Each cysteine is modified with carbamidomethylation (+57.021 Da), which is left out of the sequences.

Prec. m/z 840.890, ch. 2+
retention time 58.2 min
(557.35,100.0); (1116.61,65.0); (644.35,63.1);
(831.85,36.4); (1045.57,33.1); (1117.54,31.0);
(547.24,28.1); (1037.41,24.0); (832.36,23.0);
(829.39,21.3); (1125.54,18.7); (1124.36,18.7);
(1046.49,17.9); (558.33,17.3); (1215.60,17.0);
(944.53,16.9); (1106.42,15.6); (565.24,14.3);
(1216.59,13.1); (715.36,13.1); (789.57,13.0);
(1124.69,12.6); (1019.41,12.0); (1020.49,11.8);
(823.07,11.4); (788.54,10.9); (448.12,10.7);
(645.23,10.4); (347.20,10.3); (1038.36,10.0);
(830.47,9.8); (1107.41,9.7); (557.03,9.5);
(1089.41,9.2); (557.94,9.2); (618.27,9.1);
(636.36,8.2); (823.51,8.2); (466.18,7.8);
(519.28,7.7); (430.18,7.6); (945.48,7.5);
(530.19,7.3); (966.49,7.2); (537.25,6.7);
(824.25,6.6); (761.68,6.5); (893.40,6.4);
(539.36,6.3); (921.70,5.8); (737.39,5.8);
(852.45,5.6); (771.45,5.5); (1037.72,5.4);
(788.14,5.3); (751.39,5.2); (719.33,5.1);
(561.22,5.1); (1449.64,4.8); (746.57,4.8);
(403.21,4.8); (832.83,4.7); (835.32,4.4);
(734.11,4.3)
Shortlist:
1. SAGSYVATDNASPLDGR | 99%
Monoisotopic mass: 1679.7751 Da
Source protein: Ubiquinol oxidase (AB1Y20_010323, A0AB34K6T3)
Protein positions: 103-119
Measured neutral mass: 1679.765 Da
Order not shown by the fragments: S1-Y5, P13-L14, G16-R17
Explained peaks: y3 (347.20) | y5 (557.35) | y6 (644.35) | y7 (715.36) | y8 (829.39) | y9 (944.53) | y10 (1045.57) | y11 (1116.61) | y12 (1215.60) | b5 (466.18) | b6 (565.24) | b7 (636.36) | b8 (737.39) | b9 (852.45) | b10 (966.49) | b11 (1037.41) | b12 (1124.36) | b15 (1449.64) | y5-H2O (539.36) | y16-H2O(2+) (788.54) | b5-H2O (448.12) | b6-H2O (547.24) | b7-H2O (618.27) | b8-H2O (719.33) | b9-NH3 (835.32) | b11-H2O (1019.41) | b12-H2O (1106.42) | a6 (537.25) | p-H2O(2+) (831.85) | y6+i (645.23) | y8+i (830.47) | y9+i (945.48) | y10+i (1046.49) | b12-H2O+i (1107.41) | y11+i (1117.54) | y12+i (1216.59)

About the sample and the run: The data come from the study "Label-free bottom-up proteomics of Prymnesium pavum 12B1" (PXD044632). Source species: Prymnesium parvum. Recorded for this sample: strain: 12B1; material: lyophilized cell pellet; extract: tryptic peptides (urea/SDS lysate). Protein cleavage by trypsin. The fragmentation method was CID, and the measurements were made on Orbitrap Fusion. The fragment scans are low resolution (about ±0.5 m/z).